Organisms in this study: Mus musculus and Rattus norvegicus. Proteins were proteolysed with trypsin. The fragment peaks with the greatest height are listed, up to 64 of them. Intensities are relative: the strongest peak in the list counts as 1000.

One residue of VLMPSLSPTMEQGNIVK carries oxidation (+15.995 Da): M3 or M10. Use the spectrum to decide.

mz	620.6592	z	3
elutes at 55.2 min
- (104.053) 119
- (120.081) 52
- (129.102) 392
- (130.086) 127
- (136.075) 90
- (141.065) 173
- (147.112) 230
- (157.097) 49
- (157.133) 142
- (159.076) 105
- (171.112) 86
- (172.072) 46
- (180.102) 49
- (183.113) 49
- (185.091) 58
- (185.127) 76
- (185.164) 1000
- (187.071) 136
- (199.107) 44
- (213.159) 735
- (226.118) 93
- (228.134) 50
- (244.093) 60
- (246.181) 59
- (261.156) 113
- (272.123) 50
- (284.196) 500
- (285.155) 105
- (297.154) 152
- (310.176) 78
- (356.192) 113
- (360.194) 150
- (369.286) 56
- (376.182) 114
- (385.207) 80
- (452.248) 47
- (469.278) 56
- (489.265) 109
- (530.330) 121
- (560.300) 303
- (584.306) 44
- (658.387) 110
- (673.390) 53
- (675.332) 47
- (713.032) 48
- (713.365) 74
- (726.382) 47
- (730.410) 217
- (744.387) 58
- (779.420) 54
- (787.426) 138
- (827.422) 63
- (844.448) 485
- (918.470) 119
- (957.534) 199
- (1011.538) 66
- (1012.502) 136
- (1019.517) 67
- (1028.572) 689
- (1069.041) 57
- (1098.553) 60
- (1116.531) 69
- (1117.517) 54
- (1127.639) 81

It is on M3, making the peptide VLM(ox)PSLSPTMEQGNIVK. Placement on M3 fits b3 at 360.194, y8 at 918.470 and y9 at 1019.517; placement on M10 does not.

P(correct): 99%
Ion assignments: {"185.16": "a2", "213.16": "b2", "129.10": "y1-H2O", "147.11": "y1", "360.19": "b3", "787.43": "y7", "130.09": "y1-NH3", "530.33": "y5", "104.05": "imm. M", "918.47": "y8", "658.39": "y6", "285.16": "internal GNI", "385.21": "internal PSLS", "1019.52": "y9", "1098.55": "y10-H2O", "246.18": "y2", "744.39": "b7", "726.38": "b7-H2O"}
Probable co-eluting peptide: IVAINGIALDNK, 2+, precursor 620.87. Ions: y2 261.16, b3 284.20, y3 376.18, y4 489.27, y5 560.30, y6 673.39, y7 730.41, y8 844.45, y9 957.53, y10 1028.57, y11 1127.64